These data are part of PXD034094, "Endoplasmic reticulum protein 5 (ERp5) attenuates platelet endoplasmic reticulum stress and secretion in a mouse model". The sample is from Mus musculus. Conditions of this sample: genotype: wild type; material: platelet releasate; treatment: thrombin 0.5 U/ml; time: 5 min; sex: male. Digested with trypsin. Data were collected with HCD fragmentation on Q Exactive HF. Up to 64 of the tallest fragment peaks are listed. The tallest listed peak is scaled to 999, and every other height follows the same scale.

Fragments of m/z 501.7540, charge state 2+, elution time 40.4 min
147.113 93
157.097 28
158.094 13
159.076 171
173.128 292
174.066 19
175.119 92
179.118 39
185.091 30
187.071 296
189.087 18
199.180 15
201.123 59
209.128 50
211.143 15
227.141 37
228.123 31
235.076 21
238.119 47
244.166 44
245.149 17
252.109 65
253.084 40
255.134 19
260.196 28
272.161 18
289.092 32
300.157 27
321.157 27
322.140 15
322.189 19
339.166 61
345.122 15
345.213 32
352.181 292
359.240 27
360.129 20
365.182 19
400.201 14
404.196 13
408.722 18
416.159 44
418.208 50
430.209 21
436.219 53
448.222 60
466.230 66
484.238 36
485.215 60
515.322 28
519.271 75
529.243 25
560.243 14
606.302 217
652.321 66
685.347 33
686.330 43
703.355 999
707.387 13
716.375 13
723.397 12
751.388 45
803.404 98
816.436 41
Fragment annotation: 175.119 = y(1) +R; 359.240 = y(3) +AI; 519.271 = y(4) +C[Carbamidomethyl]; 606.302 = y(5) +S; 703.355 = y(6) +P; 352.181 = y(6)(2+); 816.436 = y(7) +L; 408.722 = y(7)(2+); 187.071 = b(2) +DA; 300.157 = b(3) +L; 484.238 = b(5) +PS; 158.094 = y(1)-17; 685.347 = y(6)-18; 686.330 = y(6)-17; 466.230 = b(5)-18; 159.076 = a(2); 272.161 = a(3); 157.097 = int(PS-28); 185.091 = int(PS); 211.143 = int(LP); 345.122 = int(PSC[Carbamidomethyl]); 416.159 = int(PSC[Carbamidomethyl]A); 529.243 = int(PSC[Carbamidomethyl]AI)
Best match: DALPSC[Carbamidomethyl]AIR (0.99)
Monoisotopic mass: 1001.4964 Da; Error: -3.0 ppm; Matched intensity: 60%; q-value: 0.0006; From protein: N-acetylmuramoyl-L-alanine amidase (Pglyrp2, Q8VCS0); Protein positions: 481-489; Measured neutral mass: 1001.493 Da